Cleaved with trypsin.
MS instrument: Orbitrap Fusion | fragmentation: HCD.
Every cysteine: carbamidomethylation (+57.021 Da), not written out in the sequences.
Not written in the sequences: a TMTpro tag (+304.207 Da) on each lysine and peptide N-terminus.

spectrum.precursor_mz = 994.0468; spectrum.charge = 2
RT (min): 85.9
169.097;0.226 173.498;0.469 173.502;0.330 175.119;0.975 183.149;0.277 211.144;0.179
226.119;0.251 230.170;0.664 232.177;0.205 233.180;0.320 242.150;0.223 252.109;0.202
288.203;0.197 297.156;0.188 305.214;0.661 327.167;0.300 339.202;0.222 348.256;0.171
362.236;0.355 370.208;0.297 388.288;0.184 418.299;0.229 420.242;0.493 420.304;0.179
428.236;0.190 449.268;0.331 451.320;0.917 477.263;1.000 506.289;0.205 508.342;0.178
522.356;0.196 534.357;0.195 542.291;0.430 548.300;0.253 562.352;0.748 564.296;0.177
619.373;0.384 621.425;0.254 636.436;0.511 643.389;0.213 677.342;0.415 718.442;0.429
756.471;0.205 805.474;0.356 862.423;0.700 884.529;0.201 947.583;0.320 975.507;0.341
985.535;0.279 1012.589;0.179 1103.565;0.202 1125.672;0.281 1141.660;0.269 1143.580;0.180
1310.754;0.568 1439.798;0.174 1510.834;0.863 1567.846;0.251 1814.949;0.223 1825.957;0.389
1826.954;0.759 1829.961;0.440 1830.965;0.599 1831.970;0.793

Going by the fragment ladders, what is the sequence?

The precursor sits at m/z 994.0468 with charge 2+, so the neutral mass is 1986.079 Da.

y series | from C-terminus | start H2O + H+ (19.018):
y1 175.119: +156.101 = R
y2 288.203: +113.084 = L/I
y(n) 643.389: +355.186 = a stretch of undetermined residues
y(n) 756.471: +113.082 = L/I
y(n) 884.529: +128.058 = Q
y(n) 1012.589: +128.060 = Q
y(n) 1125.672: +113.083 = L/I
y(n) 1310.754: +185.082 = a gap that may be A + N, or G + Q (this step gives no order)
y(n) 1439.798: +129.044 = E
y(n) 1510.834: +71.036 = A
Mass difference, last y ion to MH+: 476.25 = a gap that may be D + G, after taking off the terminal +304.21 (this step gives no order)

b series read N-terminus first; origin at a proton (1.007):
b1 362.236: +361.229 = G with the terminal +304.21
b2 477.263: +115.027 = D
b3 548.300: +71.037 = A
b4 677.342: +129.042 = E
b6 862.423: +185.081 = a gap that may be A + N, or G + Q (this step gives no order)
b7 975.507: +113.084 = L/I
b8 1103.565: +128.058 = Q

So far the sequence reads GDAE<gap 185.081>LQQL<gap 355.186>LR, with masses in place of the unread parts. Each L may be isoleucine.

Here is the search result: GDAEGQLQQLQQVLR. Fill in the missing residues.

GQ accounts for the 185.081 gap (calc. 185.080).
QQV accounts for the 355.186 gap (calc. 355.186).
Total: 1986.082 Da calculated, 1986.079 Da from the precursor.

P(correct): 0.99
Interpreted peaks: {"y1": 175.12, "y2": 288.20, "y5": 643.39, "y6": 756.47, "y7": 884.53, "y8": 1012.59, "y9": 1125.67, "y11": 1310.75, "y12": 1439.80, "y13": 1510.83, "b1": 362.24, "b2": 477.26, "b3": 548.30, "b4": 677.34, "b6": 862.42, "b7": 975.51, "b8": 1103.57, "a2": 449.27, "prec-17^2+": 985.54, "QLQ internal": 370.21, "cleaved tag": 305.21}